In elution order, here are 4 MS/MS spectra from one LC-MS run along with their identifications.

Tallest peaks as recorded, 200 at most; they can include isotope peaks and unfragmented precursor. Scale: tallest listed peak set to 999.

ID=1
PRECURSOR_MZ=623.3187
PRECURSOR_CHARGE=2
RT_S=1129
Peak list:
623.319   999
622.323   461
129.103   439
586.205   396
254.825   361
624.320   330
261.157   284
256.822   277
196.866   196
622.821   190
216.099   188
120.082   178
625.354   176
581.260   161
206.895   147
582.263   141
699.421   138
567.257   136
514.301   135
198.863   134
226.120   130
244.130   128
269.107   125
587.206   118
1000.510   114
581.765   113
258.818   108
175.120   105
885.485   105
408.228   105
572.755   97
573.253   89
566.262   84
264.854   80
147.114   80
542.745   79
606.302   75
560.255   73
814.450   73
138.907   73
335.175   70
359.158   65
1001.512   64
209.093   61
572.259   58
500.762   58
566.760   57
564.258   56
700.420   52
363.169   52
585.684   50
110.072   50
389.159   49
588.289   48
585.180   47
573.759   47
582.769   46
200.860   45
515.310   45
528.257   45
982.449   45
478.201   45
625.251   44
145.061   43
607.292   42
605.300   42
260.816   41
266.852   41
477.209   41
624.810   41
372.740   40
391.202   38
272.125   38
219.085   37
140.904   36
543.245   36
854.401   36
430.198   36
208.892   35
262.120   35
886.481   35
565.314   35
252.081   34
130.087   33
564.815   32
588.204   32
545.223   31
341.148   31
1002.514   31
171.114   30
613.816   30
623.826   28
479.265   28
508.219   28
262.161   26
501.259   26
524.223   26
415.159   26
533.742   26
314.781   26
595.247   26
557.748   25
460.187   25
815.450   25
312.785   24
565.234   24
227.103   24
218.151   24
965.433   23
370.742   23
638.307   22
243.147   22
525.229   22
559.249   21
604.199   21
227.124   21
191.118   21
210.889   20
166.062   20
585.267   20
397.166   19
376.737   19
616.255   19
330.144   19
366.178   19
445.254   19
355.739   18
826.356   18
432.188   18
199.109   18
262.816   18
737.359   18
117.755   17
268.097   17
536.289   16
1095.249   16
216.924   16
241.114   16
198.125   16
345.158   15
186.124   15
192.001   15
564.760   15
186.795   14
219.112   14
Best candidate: DKDADGKPLER selected as M+2, 90%
Intensity explained: 29%
Species: Candida albicans
Neutral mass: 1244.623 Da (M+2 peak)
Assignments: y1 175.120, b2-H2O 226.120, b2-NH3 227.103, b2-H2O+i 227.124, b2 244.130, b3-H2O 341.148, b3 359.158, b4 430.198, y9²⁺ 500.762, y9²⁺+i 501.259, y4 514.301, b5 545.223, precursor²⁺ 622.323, precursor²⁺+i 622.821, precursor²⁺+2i 623.319, precursor²⁺+3i 623.826, y6 699.421, y6+i 700.420, y7 814.450, y7+i 815.450, y8 885.485, y8+i 886.481, y9 1000.510, y9+i 1001.512, y9+2i 1002.514

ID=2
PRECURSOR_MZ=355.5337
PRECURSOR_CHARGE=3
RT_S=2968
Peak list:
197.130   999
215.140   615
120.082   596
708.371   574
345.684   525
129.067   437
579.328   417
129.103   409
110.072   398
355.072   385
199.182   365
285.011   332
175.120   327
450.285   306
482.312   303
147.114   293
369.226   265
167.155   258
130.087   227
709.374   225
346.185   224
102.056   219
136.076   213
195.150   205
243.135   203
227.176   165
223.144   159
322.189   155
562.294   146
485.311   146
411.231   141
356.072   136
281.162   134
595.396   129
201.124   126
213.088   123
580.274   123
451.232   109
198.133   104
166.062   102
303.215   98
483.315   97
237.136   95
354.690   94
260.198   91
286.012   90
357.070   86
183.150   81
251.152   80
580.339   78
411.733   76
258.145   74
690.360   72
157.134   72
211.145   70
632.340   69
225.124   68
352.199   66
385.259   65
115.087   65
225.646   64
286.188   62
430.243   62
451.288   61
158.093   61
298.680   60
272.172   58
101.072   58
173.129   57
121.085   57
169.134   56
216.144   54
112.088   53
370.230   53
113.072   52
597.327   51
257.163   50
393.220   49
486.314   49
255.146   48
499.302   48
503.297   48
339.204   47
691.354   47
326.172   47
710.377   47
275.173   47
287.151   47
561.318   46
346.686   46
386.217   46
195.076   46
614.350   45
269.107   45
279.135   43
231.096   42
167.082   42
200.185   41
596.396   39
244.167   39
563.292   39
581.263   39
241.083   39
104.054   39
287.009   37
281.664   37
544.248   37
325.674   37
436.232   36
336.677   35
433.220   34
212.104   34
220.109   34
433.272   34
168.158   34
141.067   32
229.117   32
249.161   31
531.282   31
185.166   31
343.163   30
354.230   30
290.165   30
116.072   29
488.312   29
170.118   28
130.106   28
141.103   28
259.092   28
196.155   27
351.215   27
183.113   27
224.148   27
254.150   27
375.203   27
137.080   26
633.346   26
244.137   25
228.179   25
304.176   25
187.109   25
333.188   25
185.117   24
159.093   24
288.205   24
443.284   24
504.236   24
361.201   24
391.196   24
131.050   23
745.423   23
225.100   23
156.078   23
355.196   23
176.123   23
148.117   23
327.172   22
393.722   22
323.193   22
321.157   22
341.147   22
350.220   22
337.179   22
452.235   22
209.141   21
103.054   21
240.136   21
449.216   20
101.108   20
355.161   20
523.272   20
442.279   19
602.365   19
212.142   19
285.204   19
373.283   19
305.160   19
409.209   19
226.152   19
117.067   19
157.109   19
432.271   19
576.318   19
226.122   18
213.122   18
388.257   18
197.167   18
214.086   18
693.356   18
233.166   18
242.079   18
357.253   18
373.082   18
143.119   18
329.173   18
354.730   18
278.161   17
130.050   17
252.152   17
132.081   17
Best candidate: EIIEEFRK selected as M+1, 99%
Intensity explained: 35%
Species: Candida albicans
Neutral mass: 1063.579 Da (M+1 peak)
Assignments: K immonium 101.108, a1 102.056, R-NH3 immonium 112.088, F immonium 120.082, F immonium+i 121.085, y1-H2O 129.103, y1-NH3 130.087, y1-H2O+i 130.106, y1 147.114, y1+i 148.117, a2 215.140, a2+i 216.144, b2-H2O 225.124, y3²⁺ 225.646, b2 243.135, b2+i 244.137, y4-H2O²⁺ 281.162, y4-H2O²⁺+i 281.664, y2-H2O 285.204, y2-NH3 286.188, y4²⁺ 290.165, y2 303.215, y5-H2O²⁺ 345.684, y5-H2O²⁺+i 346.185, y5-H2O²⁺+2i 346.686, precursor³⁺ 355.196, y6²⁺ 411.231, y6²⁺+i 411.733, y3-H2O 432.271, int(EFR) 433.220, y3 450.285, y3+i 451.288, y4-H2O 561.318, y4 579.328, y5-H2O 690.360, y5 708.371, y5+i 709.374, y5+2i 710.377

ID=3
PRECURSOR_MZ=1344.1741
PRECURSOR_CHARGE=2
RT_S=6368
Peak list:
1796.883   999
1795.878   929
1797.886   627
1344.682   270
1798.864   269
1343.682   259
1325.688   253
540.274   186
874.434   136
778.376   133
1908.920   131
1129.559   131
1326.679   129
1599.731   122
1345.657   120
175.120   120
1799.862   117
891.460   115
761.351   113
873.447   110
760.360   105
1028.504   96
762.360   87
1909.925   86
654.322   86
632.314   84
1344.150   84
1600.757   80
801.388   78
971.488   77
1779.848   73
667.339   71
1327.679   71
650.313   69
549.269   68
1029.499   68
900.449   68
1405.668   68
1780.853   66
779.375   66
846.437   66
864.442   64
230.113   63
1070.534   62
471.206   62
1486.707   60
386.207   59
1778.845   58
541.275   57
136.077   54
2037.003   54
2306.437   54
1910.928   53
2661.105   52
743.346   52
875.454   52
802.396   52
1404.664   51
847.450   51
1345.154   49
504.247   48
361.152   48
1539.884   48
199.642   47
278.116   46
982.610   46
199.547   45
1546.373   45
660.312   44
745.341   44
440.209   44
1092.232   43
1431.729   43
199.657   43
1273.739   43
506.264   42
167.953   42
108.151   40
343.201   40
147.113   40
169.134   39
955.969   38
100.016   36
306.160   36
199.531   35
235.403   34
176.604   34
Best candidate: LGTNYTQIPVNC(cam)PVTGAVFNPHMR selected as M+1, 99%
Intensity explained: 67%
Species: Candida albicans
Neutral mass: 2686.334 Da (M+1 peak)
Assignments: Y immonium 136.077, y1 175.120, int(TQ) 230.113, int(NY) 278.116, y2 306.160, int(TQI) 343.201, b4 386.207, int(PVNC(cam)) 471.206, int(YTQI) 506.264, y4 540.274, y4+i 541.275, b5 549.269, b6-H2O 632.314, b6 650.313, y5 654.322, y13²⁺ 743.346, b7-H2O 760.360, b7-NH3 761.351, b7-NH3+i 762.360, b7 778.376, b7+i 779.375, y6 801.388, y6+i 802.396, b8-H2O 873.447, b8-NH3 874.434, b8 891.460, y7 900.449, y8 971.488, y9 1028.504, y9+i 1029.499, b10-NH3 1070.534, y10 1129.559, y12 1325.688, y14 1599.731, y16-NH3 1778.845, y16-NH3+i 1779.848, y16-NH3+2i 1780.853, y16 1795.878, y16+i 1796.883, y16+2i 1797.886, y17 1908.920, y17+i 1909.925, y17+2i 1910.928, y18 2037.003

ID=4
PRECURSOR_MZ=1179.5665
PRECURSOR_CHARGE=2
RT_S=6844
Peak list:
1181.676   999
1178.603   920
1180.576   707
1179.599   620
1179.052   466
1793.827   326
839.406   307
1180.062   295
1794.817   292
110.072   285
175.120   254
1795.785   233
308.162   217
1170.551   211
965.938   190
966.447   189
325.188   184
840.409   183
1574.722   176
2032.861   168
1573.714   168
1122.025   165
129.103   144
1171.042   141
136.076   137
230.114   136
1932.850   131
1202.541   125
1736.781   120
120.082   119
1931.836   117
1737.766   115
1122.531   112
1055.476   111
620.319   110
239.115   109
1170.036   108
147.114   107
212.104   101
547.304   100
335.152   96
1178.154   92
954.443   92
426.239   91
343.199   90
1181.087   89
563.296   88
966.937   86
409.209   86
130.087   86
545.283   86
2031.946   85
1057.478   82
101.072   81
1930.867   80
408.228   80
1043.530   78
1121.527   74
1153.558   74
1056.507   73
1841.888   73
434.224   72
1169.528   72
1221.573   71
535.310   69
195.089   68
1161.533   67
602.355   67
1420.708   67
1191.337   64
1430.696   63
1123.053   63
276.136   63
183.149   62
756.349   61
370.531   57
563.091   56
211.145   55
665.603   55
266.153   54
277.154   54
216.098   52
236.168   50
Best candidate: NPLTHGYGSNLFTDYEIVC(cam)R selected as M+2, 99%
Intensity explained: 42%
Species: Candida albicans
Neutral mass: 2357.118 Da (M+2 peak)
Assignments: H immonium 110.072, F immonium 120.082, Y immonium 136.076, y1 175.120, int(PL-CO) 183.149, int(HG) 195.089, int(PL) 211.145, b2 212.104, int(TH) 239.115, b3-NH3 308.162, b3 325.188, y2 335.152, b4-H2O 408.228, b4-NH3 409.209, b4 426.239, y3 434.224, b5-H2O 545.283, y4 547.304, b5 563.296, b6 620.319, y6 839.406, y6+i 840.409, y7 954.443, y16²⁺ 965.938, y16²⁺+i 966.447, y8 1055.476, y19²⁺ 1121.527, y19²⁺+i 1122.025, y19²⁺+2i 1122.531, precursor-H2O²⁺ 1169.528, precursor-H2O²⁺+i 1170.036, y9 1202.541, y13 1573.714, y13+i 1574.722, y14 1736.781, y15 1793.827, y15+i 1794.817, y16 1930.867, y17 2031.946

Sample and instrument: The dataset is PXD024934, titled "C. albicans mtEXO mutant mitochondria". The sample was prepared from Candida albicans. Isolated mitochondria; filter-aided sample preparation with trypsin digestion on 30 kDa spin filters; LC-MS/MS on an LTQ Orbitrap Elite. Sample conditions: material: isolated mitochondria; extract: FASP trypsin digest. Digestion: trypsin. The instrument in this experiment was LTQ Orbitrap Elite; ions were fragmented by HCD.